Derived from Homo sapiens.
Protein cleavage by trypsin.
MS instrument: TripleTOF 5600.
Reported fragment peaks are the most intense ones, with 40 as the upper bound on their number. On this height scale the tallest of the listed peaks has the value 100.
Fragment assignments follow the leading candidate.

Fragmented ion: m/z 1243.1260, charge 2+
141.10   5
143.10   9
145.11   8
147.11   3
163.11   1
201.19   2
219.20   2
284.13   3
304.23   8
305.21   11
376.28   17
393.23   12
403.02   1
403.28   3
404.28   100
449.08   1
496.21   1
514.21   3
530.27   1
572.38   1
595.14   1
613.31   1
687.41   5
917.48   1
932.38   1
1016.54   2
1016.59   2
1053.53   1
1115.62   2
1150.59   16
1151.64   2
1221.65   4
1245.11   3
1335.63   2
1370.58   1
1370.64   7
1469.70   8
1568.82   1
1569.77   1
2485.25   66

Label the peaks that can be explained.
int(PAD): 284.13
whole tag: 305.21
a1: 376.28
y3: 393.23
b1: 404.28
int(PADTE): 514.21
b3: 572.38
b4: 687.41
b6: 917.48
b7: 1016.54
y9: 1053.53
b8: 1115.62
y10: 1150.59
y11: 1221.65
y12: 1370.64
y13: 1469.70
parent: 2485.25

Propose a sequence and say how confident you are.
[iTRAQ8plex]-VPADTEVVC[Methylthio]APPTAYIDFAR, 0.99

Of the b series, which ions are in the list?
b1, b3, b4, b6, b7 and b8.

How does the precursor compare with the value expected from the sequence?
theoretical_mz=1243.1241; error=+1.6 ppm.

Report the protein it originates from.
Triosephosphate isomerase (TPI1, P60174), residues 34 to 53.

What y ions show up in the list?
y3, y9, y10, y11, y12 and y13.